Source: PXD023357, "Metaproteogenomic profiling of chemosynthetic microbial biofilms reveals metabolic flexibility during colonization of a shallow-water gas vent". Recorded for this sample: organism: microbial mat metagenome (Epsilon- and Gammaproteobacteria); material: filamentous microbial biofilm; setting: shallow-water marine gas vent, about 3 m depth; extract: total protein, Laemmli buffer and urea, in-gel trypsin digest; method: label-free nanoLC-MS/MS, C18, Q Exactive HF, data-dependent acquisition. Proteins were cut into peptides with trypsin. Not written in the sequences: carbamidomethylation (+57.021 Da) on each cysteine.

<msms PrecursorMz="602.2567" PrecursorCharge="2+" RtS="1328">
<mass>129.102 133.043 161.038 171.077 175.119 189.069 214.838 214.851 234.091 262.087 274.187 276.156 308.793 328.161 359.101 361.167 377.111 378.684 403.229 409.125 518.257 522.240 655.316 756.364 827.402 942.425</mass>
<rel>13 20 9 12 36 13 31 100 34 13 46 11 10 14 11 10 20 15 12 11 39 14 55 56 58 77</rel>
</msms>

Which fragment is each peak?
y1 +R at 175.119, y2 +V at 274.187, y3 +E at 403.229, y4 +D at 518.257, y5 +H at 655.316, y5²⁺ at 328.161, y6 +T at 756.364, y6²⁺ at 378.684, y7 +A at 827.402, y8 +D at 942.425, y9²⁺ +T at 522.240, b2 +CT at 262.087, b3 +D at 377.111, b3-H2O at 359.101, a1 at 133.043, a2 at 234.091

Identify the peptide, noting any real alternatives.
CTDATHDEVR [confident, 99%]

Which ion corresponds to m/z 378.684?
That peak, m/z 378.684, is y6²⁺: the last 6 residues (THDEVR), charge 2+.

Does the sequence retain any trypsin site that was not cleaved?
There are none.